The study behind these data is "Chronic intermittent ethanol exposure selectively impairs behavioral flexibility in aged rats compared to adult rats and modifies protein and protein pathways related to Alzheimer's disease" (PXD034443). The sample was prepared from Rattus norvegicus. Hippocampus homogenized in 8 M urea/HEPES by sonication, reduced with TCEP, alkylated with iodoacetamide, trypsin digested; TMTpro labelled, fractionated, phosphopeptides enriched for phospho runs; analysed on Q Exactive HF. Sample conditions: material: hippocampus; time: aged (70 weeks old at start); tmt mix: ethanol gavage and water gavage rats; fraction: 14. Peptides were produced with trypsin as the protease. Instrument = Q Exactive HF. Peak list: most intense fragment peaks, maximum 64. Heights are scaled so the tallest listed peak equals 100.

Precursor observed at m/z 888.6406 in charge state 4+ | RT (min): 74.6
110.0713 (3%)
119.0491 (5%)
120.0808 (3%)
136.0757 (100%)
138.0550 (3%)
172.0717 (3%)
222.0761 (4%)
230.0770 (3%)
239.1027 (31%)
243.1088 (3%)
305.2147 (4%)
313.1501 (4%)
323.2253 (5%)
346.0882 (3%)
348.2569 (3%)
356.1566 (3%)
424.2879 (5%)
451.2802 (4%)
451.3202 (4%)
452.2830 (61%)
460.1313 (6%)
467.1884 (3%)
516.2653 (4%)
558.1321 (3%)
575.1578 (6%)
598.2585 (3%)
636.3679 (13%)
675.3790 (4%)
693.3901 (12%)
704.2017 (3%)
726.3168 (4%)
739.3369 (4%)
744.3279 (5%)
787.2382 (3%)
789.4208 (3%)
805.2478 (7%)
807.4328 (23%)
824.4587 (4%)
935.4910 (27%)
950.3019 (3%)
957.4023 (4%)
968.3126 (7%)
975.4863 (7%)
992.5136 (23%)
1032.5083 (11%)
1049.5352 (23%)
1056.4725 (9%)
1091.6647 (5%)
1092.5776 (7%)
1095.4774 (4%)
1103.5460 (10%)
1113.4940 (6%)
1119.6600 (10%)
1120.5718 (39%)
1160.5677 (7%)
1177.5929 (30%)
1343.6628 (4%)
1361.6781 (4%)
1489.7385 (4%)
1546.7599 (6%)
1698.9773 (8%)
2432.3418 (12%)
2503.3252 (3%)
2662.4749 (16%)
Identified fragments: y2 239.1027 | b1 452.2830 | b3 636.3679 | b4 693.3901 | b5 807.4328 | b6 935.4910 | b7 992.5136 | b8 1049.5352 | b9 1120.5718 | b10 1177.5929 | b12 1361.6781 | b13 1489.7385 | b14 1546.7599 | b4-18 675.3790 | b5-18 789.4208 | b7-17 975.4863 | b8-17 1032.5083 | b9-17 1103.5460 | b10-17 1160.5677 | b12-18 1343.6628 | a1 424.2879 | a9 1092.5776 | internal GN 172.0717 | internal DN 230.0770 | internal NQ 243.1088 | internal PSQ 313.1501 | internal DDD 346.0882 | internal PSGN 356.1566 | internal DNDD 460.1313 | imm. F 120.0808 | imm. Y 136.0757 | intact tag 305.2147
Best candidate: [+304.2071]-FPSGNQGGAGPSQGSGGGTGGNVYTEDNDDDLYG [very likely]
PTMs: a TMTpro tag on the N-terminus
Chemical formula: C141[13C]7H216N40[15N]2O60
Calculated mass: 3550.5317 Da
Error: +0.4 ppm
Share of listed intensity explained: 74%
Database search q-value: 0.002
From protein: Transitional endoplasmic reticulum ATPase (Vcp, P46462)
Protein positions: 773-806
Organism: Rattus norvegicus
Neutral mass: 3550.533 Da
Residues whose order the peaks leave open: P2-S3, P11-S12, S15-L32, Y33-G34